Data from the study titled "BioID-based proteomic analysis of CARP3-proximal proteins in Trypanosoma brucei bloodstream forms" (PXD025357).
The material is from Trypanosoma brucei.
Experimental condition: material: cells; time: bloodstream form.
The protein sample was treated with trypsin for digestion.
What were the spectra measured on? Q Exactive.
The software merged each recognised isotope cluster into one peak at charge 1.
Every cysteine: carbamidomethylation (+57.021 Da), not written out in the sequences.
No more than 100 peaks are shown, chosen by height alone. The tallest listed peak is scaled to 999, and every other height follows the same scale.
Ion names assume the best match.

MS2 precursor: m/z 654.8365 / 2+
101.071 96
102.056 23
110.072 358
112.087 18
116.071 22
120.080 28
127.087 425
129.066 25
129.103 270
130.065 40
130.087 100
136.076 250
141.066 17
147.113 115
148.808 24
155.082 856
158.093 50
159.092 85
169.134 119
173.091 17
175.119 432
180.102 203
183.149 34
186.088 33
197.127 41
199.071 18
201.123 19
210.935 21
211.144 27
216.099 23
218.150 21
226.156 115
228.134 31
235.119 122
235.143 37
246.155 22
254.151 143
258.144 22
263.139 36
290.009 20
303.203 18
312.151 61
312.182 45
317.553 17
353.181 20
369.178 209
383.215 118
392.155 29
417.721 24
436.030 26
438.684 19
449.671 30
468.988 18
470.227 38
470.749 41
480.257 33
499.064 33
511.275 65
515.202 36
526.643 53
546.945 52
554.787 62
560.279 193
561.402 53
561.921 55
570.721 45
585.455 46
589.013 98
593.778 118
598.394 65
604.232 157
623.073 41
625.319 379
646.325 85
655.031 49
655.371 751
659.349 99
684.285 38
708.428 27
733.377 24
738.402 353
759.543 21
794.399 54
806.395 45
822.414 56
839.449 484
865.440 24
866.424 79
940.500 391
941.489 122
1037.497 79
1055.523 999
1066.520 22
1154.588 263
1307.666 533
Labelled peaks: 101.071 -> imm. Q, 110.072 -> imm. H, 112.087 -> imm. R-NH3, 127.087 -> a2, 155.082 -> b2, 158.093 -> y1-NH3, 169.134 -> int. PV-CO, 175.119 -> y1, 197.127 -> int. PV, 226.156 -> a3, 228.134 -> int. LN, 254.151 -> b3, 312.182 -> y2, 369.178 -> b4, 383.215 -> y3, 470.227 -> b5, 470.749 -> y8^2, 511.275 -> y4, 625.319 -> y5, 646.325 -> prec-NH3^2, 738.402 -> y6, 822.414 -> y7-NH3, 839.449 -> y7, 940.500 -> y8, 1055.523 -> y9, 1154.588 -> y10
Possible sequences:
  GPVDTTLNQAHR (near certain, 99%)
Modifications: none; Elemental formula: C54H89N19O19; Calculated monoisotopic mass: 1307.6582 Da; Bond coverage: 10 of 11; Protein: VASt domain-containing protein (Tb11.01.7530, Q381J9); Neutral mass: 1307.658 Da